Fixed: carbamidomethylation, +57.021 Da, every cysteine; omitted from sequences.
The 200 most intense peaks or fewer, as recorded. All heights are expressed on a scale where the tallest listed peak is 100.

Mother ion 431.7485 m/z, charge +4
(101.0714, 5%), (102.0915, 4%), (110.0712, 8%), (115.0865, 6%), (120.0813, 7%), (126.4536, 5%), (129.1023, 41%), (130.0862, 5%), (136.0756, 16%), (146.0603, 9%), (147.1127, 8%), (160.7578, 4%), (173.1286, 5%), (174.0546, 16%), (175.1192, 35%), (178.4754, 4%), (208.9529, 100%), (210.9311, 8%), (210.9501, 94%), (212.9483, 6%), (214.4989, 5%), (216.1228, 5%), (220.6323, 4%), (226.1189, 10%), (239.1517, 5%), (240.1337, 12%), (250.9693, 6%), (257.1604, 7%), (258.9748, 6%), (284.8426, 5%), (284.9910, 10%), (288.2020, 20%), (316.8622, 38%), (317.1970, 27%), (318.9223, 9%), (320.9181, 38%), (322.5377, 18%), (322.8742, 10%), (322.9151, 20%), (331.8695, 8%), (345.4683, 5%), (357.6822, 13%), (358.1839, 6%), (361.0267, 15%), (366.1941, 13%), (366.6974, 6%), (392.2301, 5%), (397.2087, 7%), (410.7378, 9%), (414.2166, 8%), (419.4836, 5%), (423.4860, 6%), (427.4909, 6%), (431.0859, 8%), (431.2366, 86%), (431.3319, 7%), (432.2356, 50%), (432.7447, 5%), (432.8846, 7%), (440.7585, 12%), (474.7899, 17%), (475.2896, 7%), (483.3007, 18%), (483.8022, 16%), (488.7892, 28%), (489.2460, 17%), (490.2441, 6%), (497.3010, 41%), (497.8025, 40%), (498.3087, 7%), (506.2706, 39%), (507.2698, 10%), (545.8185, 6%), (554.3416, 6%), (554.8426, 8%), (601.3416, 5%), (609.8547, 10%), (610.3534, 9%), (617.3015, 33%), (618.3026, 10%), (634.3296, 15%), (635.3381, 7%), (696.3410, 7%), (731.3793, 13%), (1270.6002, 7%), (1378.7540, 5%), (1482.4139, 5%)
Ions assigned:
- y1 +R, 175.1192
- y2 +I, 288.2020
- y3 +W[+31.9898], 506.2706
- y4 +Q, 634.3296
- y5 +P, 731.3793
- y5++, 366.1941
- b2 +KQ, 257.1604
- b6++, 392.2301
- b7++ +P, 440.7585
- b8++ +I, 497.3010
- b8+++, 331.8695
- b10++ +PQ, 609.8547
- y3-NH3, 489.2460
- y4-NH3, 617.3015
- y5-NH3++, 357.6822
- b2-H2O, 239.1517
- b2-NH3, 240.1337
- b8-NH3++, 488.7892
- b10-NH3++, 601.3416
- prec-NH3++++, 427.4909
- immonium Q, 101.0714
- y5-NH3++ iso1, 358.1839
- y5++ iso1, 366.6974
- b8++ iso1, 497.8025
- b8++ iso2, 498.3087
- y3 iso1, 507.2698
- b10++ iso1, 610.3534
- y4-NH3 iso1, 618.3026
- y4 iso1, 635.3381
Suggested sequence: KQKQNRPIPQW[+31.9898]IR
Confidence: 90%
Other candidates: none
Monoisotopic mass: 1722.9642 Da | Share of listed intensity explained: 33% | Bonds covered: 8 of 12 | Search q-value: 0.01

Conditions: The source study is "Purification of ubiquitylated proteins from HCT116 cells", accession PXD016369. The sample under study is from Homo sapiens. Sample conditions: strain: HCT116; material: cells; health: colon carcinoma; treatment: untreated; dose: 0 M; time: 0 min; extract: di-Gly peptide enrichment of TUBE-captured ubiquitylated proteins. Proteins were proteolysed with trypsin. The experiment used Q Exactive as its mass spectrometer.